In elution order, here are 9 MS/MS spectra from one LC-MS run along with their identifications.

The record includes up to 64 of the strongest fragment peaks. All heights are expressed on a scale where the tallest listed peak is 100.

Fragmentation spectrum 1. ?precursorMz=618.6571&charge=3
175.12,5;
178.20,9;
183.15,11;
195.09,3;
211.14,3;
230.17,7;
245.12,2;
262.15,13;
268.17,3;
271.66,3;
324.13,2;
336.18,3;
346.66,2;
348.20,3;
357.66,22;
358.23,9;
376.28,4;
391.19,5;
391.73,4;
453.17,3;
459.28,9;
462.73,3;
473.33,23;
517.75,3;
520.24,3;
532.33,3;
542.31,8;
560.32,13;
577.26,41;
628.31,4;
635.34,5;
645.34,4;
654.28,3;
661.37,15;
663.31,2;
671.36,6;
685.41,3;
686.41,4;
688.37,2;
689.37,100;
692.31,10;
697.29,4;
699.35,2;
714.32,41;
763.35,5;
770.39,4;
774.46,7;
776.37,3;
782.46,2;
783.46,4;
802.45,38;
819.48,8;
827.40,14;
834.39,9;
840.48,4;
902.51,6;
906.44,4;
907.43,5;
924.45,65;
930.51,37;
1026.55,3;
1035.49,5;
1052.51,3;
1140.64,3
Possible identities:
* [TMT6plex]-QTTELQPLHGEESR (confidence 0.99)
Fragment ions:
175.12,5 y1;
178.20,9 ?;
183.15,11 int(PL-CO);
195.09,3 int(HG);
211.14,3 int(PL);
230.17,7 tag ion;
245.12,2 y2-NH3;
262.15,13 y2;
268.17,3 ?;
271.66,3 ?;
324.13,2 int(HGE);
336.18,3 ?;
346.66,2 ?;
348.20,3 int(PLH);
357.66,22 y6++;
358.23,9 b1;
376.28,4 ?;
391.19,5 y3;
391.73,4 ?;
453.17,3 int(HGEE);
459.28,9 b2;
462.73,3 y8++;
473.33,23 ?;
517.75,3 y9-H2O++;
520.24,3 y4;
532.33,3 a3;
542.31,8 b3-H2O;
560.32,13 b3;
577.26,41 y5;
628.31,4 ?;
635.34,5 ?;
645.34,4 ?;
654.28,3 ?;
661.37,15 a4;
663.31,2 int(PLHGEE);
671.36,6 b4-H2O;
685.41,3 ?;
686.41,4 ?;
688.37,2 ?;
689.37,100 b4;
692.31,10 ?;
697.29,4 y6-NH3;
699.35,2 ?;
714.32,41 y6;
763.35,5 ?;
770.39,4 ?;
774.46,7 a5;
776.37,3 ?;
782.46,2 ?;
783.46,4 ?;
802.45,38 b5;
819.48,8 ?;
827.40,14 y7;
834.39,9 ?;
840.48,4 ?;
902.51,6 a6;
906.44,4 y8-H2O;
907.43,5 y8-NH3;
924.45,65 y8;
930.51,37 b6;
1026.55,3 ?;
1035.49,5 y9-NH3;
1052.51,3 y9;
1140.64,3 b8

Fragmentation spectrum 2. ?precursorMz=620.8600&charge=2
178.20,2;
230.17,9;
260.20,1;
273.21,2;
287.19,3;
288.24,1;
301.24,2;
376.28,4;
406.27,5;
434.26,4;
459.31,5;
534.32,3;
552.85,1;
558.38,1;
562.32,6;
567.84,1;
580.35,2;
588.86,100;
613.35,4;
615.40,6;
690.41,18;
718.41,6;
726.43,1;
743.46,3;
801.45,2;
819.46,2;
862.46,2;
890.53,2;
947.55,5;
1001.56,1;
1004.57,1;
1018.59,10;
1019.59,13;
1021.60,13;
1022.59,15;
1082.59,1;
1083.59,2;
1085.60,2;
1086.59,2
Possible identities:
* [TMT6plex]-GFQGVM[Oxidation]K[TMT6plex] (confidence 0.90)
Fragment ions:
178.20,2 ?;
230.17,9 tag ion;
260.20,1 ?;
273.21,2 ?;
287.19,3 b1;
288.24,1 ?;
301.24,2 ?;
376.28,4 y1;
406.27,5 a2;
434.26,4 b2;
459.31,5 y2-CH4SO;
534.32,3 a3;
552.85,1 ?;
558.38,1 y3-CH4SO;
562.32,6 b3;
567.84,1 ?;
580.35,2 ?;
588.86,100 precursor-CH4SO++;
613.35,4 ?;
615.40,6 y4-CH4SO;
690.41,18 a5;
718.41,6 b5;
726.43,1 ?;
743.46,3 y5-CH4SO;
801.45,2 b6-CH4SO;
819.46,2 ?;
862.46,2 ?;
890.53,2 y6-CH4SO;
947.55,5 ?;
1001.56,1 ?;
1004.57,1 ?;
1018.59,10 ?;
1019.59,13 ?;
1021.60,13 ?;
1022.59,15 ?;
1082.59,1 ?;
1083.59,2 ?;
1085.60,2 ?;
1086.59,2 ?

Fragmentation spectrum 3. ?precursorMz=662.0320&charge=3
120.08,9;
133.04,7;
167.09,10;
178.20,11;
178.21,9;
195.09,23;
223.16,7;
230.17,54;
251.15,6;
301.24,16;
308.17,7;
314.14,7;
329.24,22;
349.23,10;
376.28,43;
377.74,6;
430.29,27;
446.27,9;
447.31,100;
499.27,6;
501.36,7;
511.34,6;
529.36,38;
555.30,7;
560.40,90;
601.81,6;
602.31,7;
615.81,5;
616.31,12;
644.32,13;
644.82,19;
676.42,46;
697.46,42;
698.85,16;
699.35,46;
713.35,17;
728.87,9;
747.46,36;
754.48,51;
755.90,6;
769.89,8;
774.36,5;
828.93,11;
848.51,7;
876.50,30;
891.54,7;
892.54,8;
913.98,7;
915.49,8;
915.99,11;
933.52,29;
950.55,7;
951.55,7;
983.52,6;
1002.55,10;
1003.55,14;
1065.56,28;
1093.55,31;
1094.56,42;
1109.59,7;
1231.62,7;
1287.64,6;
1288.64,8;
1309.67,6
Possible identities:
* [TMT6plex]-VTVFAEGC[Carbamidomethyl]HGHLAK[TMT6plex] (confidence 0.99)
Fragment ions:
120.08,9 immonium F;
133.04,7 immonium C(cam);
167.09,10 int(HG-CO);
178.20,11 ?;
178.21,9 ?;
195.09,23 int(HG);
223.16,7 int(HL-CO);
230.17,54 tag ion;
251.15,6 int(HL);
301.24,16 a1;
308.17,7 int(GHL);
314.14,7 ?;
329.24,22 b1;
349.23,10 y4++;
376.28,43 y1;
377.74,6 y5++;
430.29,27 b2;
446.27,9 y6++;
447.31,100 y2;
499.27,6 ?;
501.36,7 a3;
511.34,6 b3-H2O;
529.36,38 b3;
555.30,7 ?;
560.40,90 y3;
601.81,6 ?;
602.31,7 ?;
615.81,5 b9++;
616.31,12 ?;
644.32,13 b10++;
644.82,19 b10++ isotope;
676.42,46 b4;
697.46,42 y4;
698.85,16 ?;
699.35,46 ?;
713.35,17 ?;
728.87,9 ?;
747.46,36 b5;
754.48,51 y5;
755.90,6 ?;
769.89,8 ?;
774.36,5 ?;
828.93,11 ?;
848.51,7 a6;
876.50,30 b6;
891.54,7 y6;
892.54,8 ?;
913.98,7 ?;
915.49,8 ?;
915.99,11 ?;
933.52,29 b7;
950.55,7 ?;
951.55,7 ?;
983.52,6 ?;
1002.55,10 ?;
1003.55,14 ?;
1065.56,28 a8;
1093.55,31 b8;
1094.56,42 b8 isotope;
1109.59,7 ?;
1231.62,7 ?;
1287.64,6 b10;
1288.64,8 b10 isotope;
1309.67,6 ?

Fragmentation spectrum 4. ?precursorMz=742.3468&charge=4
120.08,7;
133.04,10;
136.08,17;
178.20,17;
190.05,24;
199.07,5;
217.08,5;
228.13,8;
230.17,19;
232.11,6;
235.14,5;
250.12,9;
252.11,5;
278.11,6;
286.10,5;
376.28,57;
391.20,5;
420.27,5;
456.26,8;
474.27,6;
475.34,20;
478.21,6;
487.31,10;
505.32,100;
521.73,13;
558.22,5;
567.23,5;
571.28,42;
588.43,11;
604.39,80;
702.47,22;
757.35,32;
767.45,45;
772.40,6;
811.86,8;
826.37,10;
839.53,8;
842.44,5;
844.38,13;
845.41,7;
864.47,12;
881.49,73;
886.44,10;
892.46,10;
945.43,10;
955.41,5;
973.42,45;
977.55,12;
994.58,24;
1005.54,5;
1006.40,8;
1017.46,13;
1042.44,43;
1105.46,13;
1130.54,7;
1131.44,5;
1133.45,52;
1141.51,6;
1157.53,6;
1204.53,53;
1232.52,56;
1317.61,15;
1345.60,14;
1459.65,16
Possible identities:
* [Acetyl]-M[Oxidation]EGYQRPC[Carbamidomethyl]DEVGFNADEAHNIVK[TMT6plex] (confidence 0.90)
Fragment ions:
120.08,7 immonium F;
133.04,10 immonium C(cam);
136.08,17 immonium Y;
178.20,17 ?;
190.05,24 b1;
199.07,5 ?;
217.08,5 ?;
228.13,8 ?;
230.17,19 tag ion;
232.11,6 ?;
235.14,5 ?;
250.12,9 ?;
252.11,5 ?;
278.11,6 ?;
286.10,5 ?;
376.28,57 y1;
391.20,5 ?;
420.27,5 y5++;
456.26,8 ?;
474.27,6 ?;
475.34,20 y2;
478.21,6 ?;
487.31,10 ?;
505.32,100 ?;
521.73,13 ?;
558.22,5 ?;
567.23,5 ?;
571.28,42 ?;
588.43,11 y3;
604.39,80 ?;
702.47,22 y4;
757.35,32 ?;
767.45,45 ?;
772.40,6 y12++;
811.86,8 ?;
826.37,10 ?;
839.53,8 y5;
842.44,5 ?;
844.38,13 ?;
845.41,7 ?;
864.47,12 ?;
881.49,73 ?;
886.44,10 ?;
892.46,10 ?;
945.43,10 ?;
955.41,5 ?;
973.42,45 ?;
977.55,12 ?;
994.58,24 ?;
1005.54,5 ?;
1006.40,8 ?;
1017.46,13 ?;
1042.44,43 ?;
1105.46,13 ?;
1130.54,7 ?;
1131.44,5 b9-CH4SO;
1133.45,52 ?;
1141.51,6 ?;
1157.53,6 ?;
1204.53,53 ?;
1232.52,56 ?;
1317.61,15 ?;
1345.60,14 ?;
1459.65,16 ?

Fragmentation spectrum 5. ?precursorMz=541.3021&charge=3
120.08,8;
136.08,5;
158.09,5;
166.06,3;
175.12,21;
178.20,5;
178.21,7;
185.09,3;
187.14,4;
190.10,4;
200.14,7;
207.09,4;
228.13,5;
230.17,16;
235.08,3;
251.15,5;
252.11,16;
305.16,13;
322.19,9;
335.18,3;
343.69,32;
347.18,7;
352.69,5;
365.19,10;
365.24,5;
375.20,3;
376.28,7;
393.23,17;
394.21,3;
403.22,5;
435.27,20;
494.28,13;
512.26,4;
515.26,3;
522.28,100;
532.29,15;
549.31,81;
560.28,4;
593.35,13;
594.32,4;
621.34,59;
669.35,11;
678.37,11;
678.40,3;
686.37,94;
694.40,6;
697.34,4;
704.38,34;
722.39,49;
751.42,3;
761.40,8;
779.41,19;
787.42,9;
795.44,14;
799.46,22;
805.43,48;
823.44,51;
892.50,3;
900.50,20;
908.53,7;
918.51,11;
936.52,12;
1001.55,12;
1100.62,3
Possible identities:
* [TMT6plex]-YEVTTIHNLFR (confidence 0.99)
Fragment ions:
120.08,8 immonium F;
136.08,5 immonium Y;
158.09,5 y1-NH3;
166.06,3 ?;
175.12,21 y1;
178.20,5 ?;
178.21,7 ?;
185.09,3 ?;
187.14,4 ?;
190.10,4 ?;
200.14,7 int(NL-CO);
207.09,4 ?;
228.13,5 int(NL);
230.17,16 tag ion;
235.08,3 ?;
251.15,5 int(IH);
252.11,16 int(HN);
305.16,13 y2-NH3;
322.19,9 y2;
335.18,3 y5-NH3++;
343.69,32 y5++;
347.18,7 ?;
352.69,5 ?;
365.19,10 int(IHN);
365.24,5 a1;
375.20,3 int(NLF);
376.28,7 ?;
393.23,17 b1;
394.21,3 ?;
403.22,5 ?;
435.27,20 y3;
494.28,13 a2;
512.26,4 int(HNLF);
515.26,3 ?;
522.28,100 b2;
532.29,15 y4-NH3;
549.31,81 y4;
560.28,4 ?;
593.35,13 a3;
594.32,4 b8++;
621.34,59 b3;
669.35,11 y5-NH3;
678.37,11 ?;
678.40,3 ?;
686.37,94 y5;
694.40,6 a4;
697.34,4 ?;
704.38,34 b4-H2O;
722.39,49 b4;
751.42,3 ?;
761.40,8 ?;
779.41,19 ?;
787.42,9 ?;
795.44,14 a5;
799.46,22 y6;
805.43,48 b5-H2O;
823.44,51 b5;
892.50,3 ?;
900.50,20 y7;
908.53,7 a6;
918.51,11 b6-H2O;
936.52,12 b6;
1001.55,12 y8;
1100.62,3 y9

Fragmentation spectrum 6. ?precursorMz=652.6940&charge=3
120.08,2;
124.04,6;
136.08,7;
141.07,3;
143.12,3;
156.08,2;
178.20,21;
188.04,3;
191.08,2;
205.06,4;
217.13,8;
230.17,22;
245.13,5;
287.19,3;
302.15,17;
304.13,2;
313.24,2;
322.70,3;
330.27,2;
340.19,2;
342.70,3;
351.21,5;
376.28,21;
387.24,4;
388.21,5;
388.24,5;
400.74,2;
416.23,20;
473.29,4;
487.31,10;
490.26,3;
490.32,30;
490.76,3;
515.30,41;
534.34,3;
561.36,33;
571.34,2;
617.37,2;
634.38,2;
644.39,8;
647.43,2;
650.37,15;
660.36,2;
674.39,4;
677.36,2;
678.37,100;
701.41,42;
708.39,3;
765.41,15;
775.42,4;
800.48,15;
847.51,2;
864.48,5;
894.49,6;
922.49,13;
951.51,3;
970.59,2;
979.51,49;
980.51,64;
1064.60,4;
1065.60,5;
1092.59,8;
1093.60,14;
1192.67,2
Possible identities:
* [TMT6plex]-GEVYPFGIVGM[Oxidation]ANK[TMT6plex] (confidence 0.99)
Fragment ions:
120.08,2 immonium F;
124.04,6 ?;
136.08,7 immonium Y;
141.07,3 ?;
143.12,3 ?;
156.08,2 ?;
178.20,21 ?;
188.04,3 ?;
191.08,2 ?;
205.06,4 int(GM[Oxidation]);
217.13,8 int(PF-CO);
230.17,22 tag ion;
245.13,5 int(PF);
287.19,3 b1;
302.15,17 int(PFG);
304.13,2 int(VGM[Oxidation]);
313.24,2 ?;
322.70,3 ?;
330.27,2 ?;
340.19,2 ?;
342.70,3 ?;
351.21,5 ?;
376.28,21 y1;
387.24,4 ?;
388.21,5 ?;
388.24,5 a2;
400.74,2 ?;
416.23,20 b2;
473.29,4 y2-NH3;
487.31,10 a3;
490.26,3 ?;
490.32,30 y2;
490.76,3 ?;
515.30,41 b3;
534.34,3 ?;
561.36,33 y3;
571.34,2 ?;
617.37,2 ?;
634.38,2 ?;
644.39,8 y4-CH4SO;
647.43,2 ?;
650.37,15 a4;
660.36,2 b4-H2O;
674.39,4 ?;
677.36,2 ?;
678.37,100 b4;
701.41,42 y5-CH4SO;
708.39,3 y4;
765.41,15 y5;
775.42,4 b5;
800.48,15 y6-CH4SO;
847.51,2 ?;
864.48,5 y6;
894.49,6 a6;
922.49,13 b6;
951.51,3 a7;
970.59,2 y8-CH4SO;
979.51,49 b7;
980.51,64 ?;
1064.60,4 a8;
1065.60,5 a8 isotope;
1092.59,8 b8;
1093.60,14 ?;
1192.67,2 ?

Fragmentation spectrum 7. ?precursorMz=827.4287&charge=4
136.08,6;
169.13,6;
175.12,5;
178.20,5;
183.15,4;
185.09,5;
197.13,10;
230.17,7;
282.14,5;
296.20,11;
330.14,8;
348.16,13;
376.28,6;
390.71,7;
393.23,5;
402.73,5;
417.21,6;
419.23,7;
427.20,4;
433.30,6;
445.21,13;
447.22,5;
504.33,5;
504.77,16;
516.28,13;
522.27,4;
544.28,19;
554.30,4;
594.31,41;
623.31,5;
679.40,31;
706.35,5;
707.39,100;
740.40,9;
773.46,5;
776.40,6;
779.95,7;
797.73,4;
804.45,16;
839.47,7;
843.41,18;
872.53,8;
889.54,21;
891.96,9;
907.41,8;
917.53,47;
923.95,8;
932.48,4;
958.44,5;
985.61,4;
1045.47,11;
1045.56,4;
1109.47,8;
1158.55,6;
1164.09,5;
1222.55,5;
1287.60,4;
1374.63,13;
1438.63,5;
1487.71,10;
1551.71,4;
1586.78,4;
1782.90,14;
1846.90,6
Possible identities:
* [TMT6plex]-YSGGLPLPPSYVPVVLSELSDHM[Oxidation]TFAER (confidence 0.99)
Fragment ions:
136.08,6 immonium Y;
169.13,6 int(VP-CO);
175.12,5 y1;
178.20,5 ?;
183.15,4 ?;
185.09,5 int(PS);
197.13,10 int(VP);
230.17,7 tag ion;
282.14,5 int(PPS);
296.20,11 int(VPV);
330.14,8 int(PSY-H2O);
348.16,13 int(PSY);
376.28,6 ?;
390.71,7 ?;
393.23,5 b1;
402.73,5 ?;
417.21,6 ?;
419.23,7 ?;
427.20,4 ?;
433.30,6 ?;
445.21,13 int(PPSY);
447.22,5 int(PSYV);
504.33,5 ?;
504.77,16 ?;
516.28,13 ?;
522.27,4 y4;
544.28,19 int(PPSYV);
554.30,4 ?;
594.31,41 b4;
623.31,5 y5;
679.40,31 a5;
706.35,5 y6-CH4SO;
707.39,100 b5;
740.40,9 ?;
773.46,5 ?;
776.40,6 ?;
779.95,7 ?;
797.73,4 ?;
804.45,16 b6;
839.47,7 ?;
843.41,18 y7-CH4SO;
872.53,8 ?;
889.54,21 a7;
891.96,9 y16-CH4SO++;
907.41,8 y7;
917.53,47 b7;
923.95,8 y16++;
932.48,4 ?;
958.44,5 y8-CH4SO;
985.61,4 ?;
1045.47,11 y9-CH4SO;
1045.56,4 ?;
1109.47,8 y9;
1158.55,6 y10-CH4SO;
1164.09,5 ?;
1222.55,5 y10;
1287.60,4 y11-CH4SO;
1374.63,13 y12-CH4SO;
1438.63,5 y12;
1487.71,10 y13-CH4SO;
1551.71,4 y13;
1586.78,4 y14-CH4SO;
1782.90,14 y16-CH4SO;
1846.90,6 y16

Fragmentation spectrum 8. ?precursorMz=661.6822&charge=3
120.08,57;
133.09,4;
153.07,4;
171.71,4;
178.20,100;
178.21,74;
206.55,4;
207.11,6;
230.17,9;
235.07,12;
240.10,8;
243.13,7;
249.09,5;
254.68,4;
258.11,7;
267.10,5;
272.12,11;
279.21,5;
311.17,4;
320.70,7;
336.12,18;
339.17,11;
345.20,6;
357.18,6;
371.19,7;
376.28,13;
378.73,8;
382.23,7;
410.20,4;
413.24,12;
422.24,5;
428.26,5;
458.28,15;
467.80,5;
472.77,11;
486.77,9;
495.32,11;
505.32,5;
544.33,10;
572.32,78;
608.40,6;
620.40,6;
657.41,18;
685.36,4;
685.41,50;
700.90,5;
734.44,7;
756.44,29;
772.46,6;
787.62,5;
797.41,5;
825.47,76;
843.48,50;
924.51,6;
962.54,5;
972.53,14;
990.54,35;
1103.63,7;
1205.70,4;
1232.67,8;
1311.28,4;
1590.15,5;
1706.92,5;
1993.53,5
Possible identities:
* [TMT6plex]-DINLASFIEQVAVSM[Oxidation]T (confidence 0.99)
Fragment ions:
120.08,57 immonium F;
133.09,4 ?;
153.07,4 ?;
171.71,4 ?;
178.20,100 ?;
178.21,74 ?;
206.55,4 ?;
207.11,6 ?;
230.17,9 tag ion;
235.07,12 int(SM[Oxidation]);
240.10,8 int(EQ-H2O);
243.13,7 int(IE);
249.09,5 y2-H2O;
254.68,4 ?;
258.11,7 int(EQ);
267.10,5 y2;
272.12,11 ?;
279.21,5 ?;
311.17,4 ?;
320.70,7 ?;
336.12,18 y3-H2O;
339.17,11 int(EQV-H2O);
345.20,6 b1;
357.18,6 int(EQV);
371.19,7 int(IEQ);
376.28,13 ?;
378.73,8 ?;
382.23,7 ?;
410.20,4 ?;
413.24,12 ?;
422.24,5 ?;
428.26,5 ?;
458.28,15 b2;
467.80,5 ?;
472.77,11 ?;
486.77,9 ?;
495.32,11 ?;
505.32,5 ?;
544.33,10 a3;
572.32,78 b3;
608.40,6 ?;
620.40,6 ?;
657.41,18 a4;
685.36,4 ?;
685.41,50 b4;
700.90,5 ?;
734.44,7 ?;
756.44,29 b5;
772.46,6 ?;
787.62,5 ?;
797.41,5 ?;
825.47,76 b6-H2O;
843.48,50 b6;
924.51,6 ?;
962.54,5 a7;
972.53,14 b7-H2O;
990.54,35 b7;
1103.63,7 b8;
1205.70,4 ?;
1232.67,8 b9;
1311.28,4 ?;
1590.15,5 ?;
1706.92,5 ?;
1993.53,5 ?

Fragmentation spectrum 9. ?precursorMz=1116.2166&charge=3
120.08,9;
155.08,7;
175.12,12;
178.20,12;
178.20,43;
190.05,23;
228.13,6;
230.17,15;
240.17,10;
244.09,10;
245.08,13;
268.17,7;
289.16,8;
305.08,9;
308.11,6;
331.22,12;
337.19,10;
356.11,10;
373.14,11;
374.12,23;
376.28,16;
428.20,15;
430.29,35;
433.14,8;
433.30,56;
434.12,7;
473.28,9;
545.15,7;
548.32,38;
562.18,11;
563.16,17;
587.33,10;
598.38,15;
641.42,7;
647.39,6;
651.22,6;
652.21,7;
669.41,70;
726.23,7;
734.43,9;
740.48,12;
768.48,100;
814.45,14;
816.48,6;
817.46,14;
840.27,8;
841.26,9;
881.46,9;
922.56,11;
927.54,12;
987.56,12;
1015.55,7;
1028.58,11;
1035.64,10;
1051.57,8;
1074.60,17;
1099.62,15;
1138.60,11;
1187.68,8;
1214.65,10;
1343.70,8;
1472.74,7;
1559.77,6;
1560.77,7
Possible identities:
* [Acetyl]-M[Oxidation]DEEYDVIVLGTGLTEC[Carbamidomethyl]ILSGIM[Oxidation]SVNGK[TMT6plex] (confidence 0.90)
Fragment ions:
120.08,9 ?;
155.08,7 ?;
175.12,12 ?;
178.20,12 ?;
178.20,43 ?;
190.05,23 b1;
228.13,6 ?;
230.17,15 tag ion;
240.17,10 ?;
244.09,10 ?;
245.08,13 ?;
268.17,7 ?;
289.16,8 ?;
305.08,9 b2;
308.11,6 ?;
331.22,12 ?;
337.19,10 ?;
356.11,10 ?;
373.14,11 ?;
374.12,23 ?;
376.28,16 y1;
428.20,15 ?;
430.29,35 ?;
433.14,8 ?;
433.30,56 y2;
434.12,7 b3;
473.28,9 ?;
545.15,7 b4-H2O;
548.32,38 ?;
562.18,11 ?;
563.16,17 b4;
587.33,10 ?;
598.38,15 ?;
641.42,7 ?;
647.39,6 ?;
651.22,6 ?;
652.21,7 ?;
669.41,70 ?;
726.23,7 b5;
734.43,9 ?;
740.48,12 ?;
768.48,100 ?;
814.45,14 ?;
816.48,6 y6-CH4SO;
817.46,14 ?;
840.27,8 ?;
841.26,9 b6;
881.46,9 ?;
922.56,11 ?;
927.54,12 ?;
987.56,12 ?;
1015.55,7 ?;
1028.58,11 ?;
1035.64,10 ?;
1051.57,8 ?;
1074.60,17 ?;
1099.62,15 ?;
1138.60,11 ?;
1187.68,8 ?;
1214.65,10 ?;
1343.70,8 ?;
1472.74,7 ?;
1559.77,6 ?;
1560.77,7 ?
Likely co-fragmented peptide: [TMT6plex]-TVPAAVPGIC[Carbamidomethyl]FLSGGMSEEDATLNLNAINR (3+, m/z 1116.24): 175.12 y1, 289.16 y2, 430.29 b2, 473.28 y4, 587.33 y5, 598.38 b4, 669.41 b5, 768.48 b6, 814.45 y7, 922.56 b8, 927.54 y8, 1028.58 y9, 1035.64 b9, 1099.62 y10, 1214.65 y11, 1343.70 y12, 1472.74 y13, 1559.77 y14

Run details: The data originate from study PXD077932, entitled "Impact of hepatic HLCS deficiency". This sample is of Mus musculus origin. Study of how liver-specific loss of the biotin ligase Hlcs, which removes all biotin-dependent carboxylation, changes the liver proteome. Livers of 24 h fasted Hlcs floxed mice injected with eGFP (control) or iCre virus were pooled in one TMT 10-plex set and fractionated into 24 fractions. The enzyme used for digestion was trypsin. MS/MS on Orbitrap Fusion Lumos, fragmentation by HCD.